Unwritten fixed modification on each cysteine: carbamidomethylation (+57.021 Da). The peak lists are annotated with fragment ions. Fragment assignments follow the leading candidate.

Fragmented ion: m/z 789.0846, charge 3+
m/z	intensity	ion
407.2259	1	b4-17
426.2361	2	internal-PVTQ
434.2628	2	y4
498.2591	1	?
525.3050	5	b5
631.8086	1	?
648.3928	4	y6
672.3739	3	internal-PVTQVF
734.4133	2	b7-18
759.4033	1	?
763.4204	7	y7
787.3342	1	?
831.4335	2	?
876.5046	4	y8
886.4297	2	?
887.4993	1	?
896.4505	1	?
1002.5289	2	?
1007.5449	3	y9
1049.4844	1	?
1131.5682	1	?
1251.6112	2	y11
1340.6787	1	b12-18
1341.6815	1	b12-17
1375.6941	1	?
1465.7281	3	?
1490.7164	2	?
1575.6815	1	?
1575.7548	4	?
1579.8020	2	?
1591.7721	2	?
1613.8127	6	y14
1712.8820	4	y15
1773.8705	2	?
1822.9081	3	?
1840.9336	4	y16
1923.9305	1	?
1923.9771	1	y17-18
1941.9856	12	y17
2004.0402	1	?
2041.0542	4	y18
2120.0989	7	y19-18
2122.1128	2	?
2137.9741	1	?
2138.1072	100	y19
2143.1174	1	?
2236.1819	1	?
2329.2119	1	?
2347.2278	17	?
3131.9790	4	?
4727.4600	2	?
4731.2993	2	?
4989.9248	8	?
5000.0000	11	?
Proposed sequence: QVPVTQVFSKDEMIDTISVTK [high]
Modifications: none
Calculated monoisotopic mass: 2364.2247 Da
Error: +3.1 ppm
Matched intensity: 67%
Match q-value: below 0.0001
Measured neutral mass: 2364.232 Da

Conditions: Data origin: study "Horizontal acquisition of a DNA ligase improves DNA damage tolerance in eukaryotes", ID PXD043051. Organism(s): Adineta vaga. Experimental condition: material: whole animal soluble protein extract. Digestion: trypsin. The instrument was timsTOF Pro.